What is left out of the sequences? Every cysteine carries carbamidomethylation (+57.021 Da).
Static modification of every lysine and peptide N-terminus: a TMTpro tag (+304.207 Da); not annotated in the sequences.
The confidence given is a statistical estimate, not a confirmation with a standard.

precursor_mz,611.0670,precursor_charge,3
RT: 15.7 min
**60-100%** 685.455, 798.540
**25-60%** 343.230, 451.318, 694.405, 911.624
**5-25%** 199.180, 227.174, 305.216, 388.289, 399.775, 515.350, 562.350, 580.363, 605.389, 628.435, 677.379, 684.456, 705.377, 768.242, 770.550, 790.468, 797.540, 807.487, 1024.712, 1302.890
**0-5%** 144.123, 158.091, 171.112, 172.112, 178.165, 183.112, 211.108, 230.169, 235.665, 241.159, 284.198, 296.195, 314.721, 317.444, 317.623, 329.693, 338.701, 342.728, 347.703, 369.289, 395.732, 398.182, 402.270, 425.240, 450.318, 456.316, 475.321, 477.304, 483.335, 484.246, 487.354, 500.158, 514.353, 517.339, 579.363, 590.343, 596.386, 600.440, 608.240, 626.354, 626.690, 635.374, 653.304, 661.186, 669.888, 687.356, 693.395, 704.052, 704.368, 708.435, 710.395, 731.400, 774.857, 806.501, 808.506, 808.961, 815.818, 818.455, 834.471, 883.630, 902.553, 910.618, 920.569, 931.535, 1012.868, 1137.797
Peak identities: 451.318: y1, 580.363: y2, 694.405: y3, 347.703: y3^2+, 807.487: y4, 920.569: y5, 517.339: y6^2+, 402.270: b1, 515.350: b2, 628.435: b3, 685.455: b4, 798.540: b5, 911.624: b6, 1024.712: b7, 1137.797: b8, 562.350: y2-18, 677.379: y3-17, 338.701: y3-18^2+, 790.468: y4-17, 395.732: y4-17^2+, 902.553: y5-18, 487.354: a2, 600.440: a3, 770.550: a5, 883.630: a6, 605.389: prec-17^3+, 171.112: internal LG, 199.180: internal LL-28, 227.174: internal LL, 284.198: internal LLG, 305.216: cleaved tag
Interpretation: PLLGLILLNEK (near certain, 99%)
Chemical formula: C74[13C]14H153N15[15N]4O21 | Monoisotopic mass: 1830.1840 Da | Precursor error: -2.6 ppm | Bond coverage: 10 of 10 | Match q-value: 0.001 | Order taken from the database: none

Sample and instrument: Species sampled: Homo sapiens. Urea lysis, LysC/trypsin digestion, HLB desalting, TMT labelling with a pooled internal standard per batch, high-pH reversed-phase offline fractionation, nano C18 180-min gradient, data-dependent HCD MS/MS on Orbitrap Astral. Conditions of this sample: run type: fraction series; material: spinal cord tissue; extract: high-pH reversed-phase peptide fraction; fraction: 60. Proteins were subjected to digestion with trypsin. Instrument: Orbitrap Astral; fragmentation: HCD.